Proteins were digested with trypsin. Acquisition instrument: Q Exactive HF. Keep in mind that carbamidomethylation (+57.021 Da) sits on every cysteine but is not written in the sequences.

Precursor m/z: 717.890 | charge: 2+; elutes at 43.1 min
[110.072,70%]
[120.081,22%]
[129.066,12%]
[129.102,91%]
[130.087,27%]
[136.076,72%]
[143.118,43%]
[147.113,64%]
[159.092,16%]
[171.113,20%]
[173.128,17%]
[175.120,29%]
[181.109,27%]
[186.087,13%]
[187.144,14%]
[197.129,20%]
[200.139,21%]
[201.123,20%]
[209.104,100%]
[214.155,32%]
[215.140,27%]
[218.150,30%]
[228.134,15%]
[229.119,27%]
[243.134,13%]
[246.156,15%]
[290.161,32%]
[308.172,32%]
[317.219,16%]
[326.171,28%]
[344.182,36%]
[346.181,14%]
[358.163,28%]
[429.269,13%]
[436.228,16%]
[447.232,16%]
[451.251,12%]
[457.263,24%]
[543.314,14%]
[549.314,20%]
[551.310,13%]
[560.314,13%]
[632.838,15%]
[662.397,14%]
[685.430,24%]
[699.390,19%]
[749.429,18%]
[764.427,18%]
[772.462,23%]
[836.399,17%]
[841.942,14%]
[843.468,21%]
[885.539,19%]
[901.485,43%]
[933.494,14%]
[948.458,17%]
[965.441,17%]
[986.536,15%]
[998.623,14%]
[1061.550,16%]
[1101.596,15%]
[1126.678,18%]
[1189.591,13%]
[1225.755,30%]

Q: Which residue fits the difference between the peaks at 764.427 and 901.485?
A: The observed gap, 137.058, agrees with the residue mass of histidine (H), 137.059.

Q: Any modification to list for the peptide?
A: None.

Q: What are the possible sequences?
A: GIYSLHNYLQVK (confident, 99%)

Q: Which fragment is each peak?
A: 129.10: y1-H2O, 136.08: imm Y, 110.07: imm H, 147.11: y1, 901.49: y7, 143.12: a2, 130.09: y1-NH3, 171.11: b2, 764.43: y6, 948.46: b8, 1061.55: b9, 1101.60: y9, 632.84: y10++, 551.31: y9++, 1189.59: b10, 451.25: y7++

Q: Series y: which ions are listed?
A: y1, y6, y7, y9 and y10.